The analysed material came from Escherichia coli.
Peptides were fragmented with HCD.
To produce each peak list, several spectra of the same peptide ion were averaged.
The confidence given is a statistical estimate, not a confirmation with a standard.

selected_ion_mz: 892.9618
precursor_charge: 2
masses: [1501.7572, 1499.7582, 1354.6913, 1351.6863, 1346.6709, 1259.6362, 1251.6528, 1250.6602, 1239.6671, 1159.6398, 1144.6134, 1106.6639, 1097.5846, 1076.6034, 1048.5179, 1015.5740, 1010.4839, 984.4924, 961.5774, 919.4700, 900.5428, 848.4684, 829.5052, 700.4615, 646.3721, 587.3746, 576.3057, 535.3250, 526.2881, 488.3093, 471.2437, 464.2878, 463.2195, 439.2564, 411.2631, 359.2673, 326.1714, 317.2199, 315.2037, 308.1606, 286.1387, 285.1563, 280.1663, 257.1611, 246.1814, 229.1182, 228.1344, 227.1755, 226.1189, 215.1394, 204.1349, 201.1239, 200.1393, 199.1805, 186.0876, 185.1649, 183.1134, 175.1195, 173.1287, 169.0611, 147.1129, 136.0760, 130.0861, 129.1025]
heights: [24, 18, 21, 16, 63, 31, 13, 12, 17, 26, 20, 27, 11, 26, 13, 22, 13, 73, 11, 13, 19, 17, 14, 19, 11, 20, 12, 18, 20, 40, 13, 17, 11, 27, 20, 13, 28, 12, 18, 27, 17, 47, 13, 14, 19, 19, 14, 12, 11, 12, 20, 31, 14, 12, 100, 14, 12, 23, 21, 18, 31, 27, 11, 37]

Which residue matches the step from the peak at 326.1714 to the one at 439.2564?
Peak-to-peak difference 113.0850; matches leucine or isoleucine (L/I), residue mass 113.0841.

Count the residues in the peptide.
Length: 16 residues.

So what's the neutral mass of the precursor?
Neutral mass: 1783.909 Da; formula: (m/z − 1.00728) × 2.

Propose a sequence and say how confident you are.
Q[Gln->pyro-Glu]TLLSDEDAELVEIVK
Certainty: 0.99
Could also be: n/a

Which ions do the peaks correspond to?
129.1025 y1-H2O | 130.0861 y1-NH3 | 147.1129 y1 | 246.1814 y2 | 308.1606 b3-H2O | 326.1714 b3 | 359.2673 y3 | 411.2631 a4 | 439.2564 b4 | 471.2437 int(ELVE) | 488.3093 y4 | 526.2881 b5 | 587.3746 y5 | 700.4615 y6 | 829.5052 y7 | 900.5428 y8 | 1015.5740 y9 | 1144.6134 y10 | 1259.6362 y11 | 1346.6709 y12

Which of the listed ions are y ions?
y1, y2, y3, y4, y5, y6, y7, y8, y9, y10, y11 and y12.

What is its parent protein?
Antitoxin RelB (relB, P0C079), residues 48 to 63.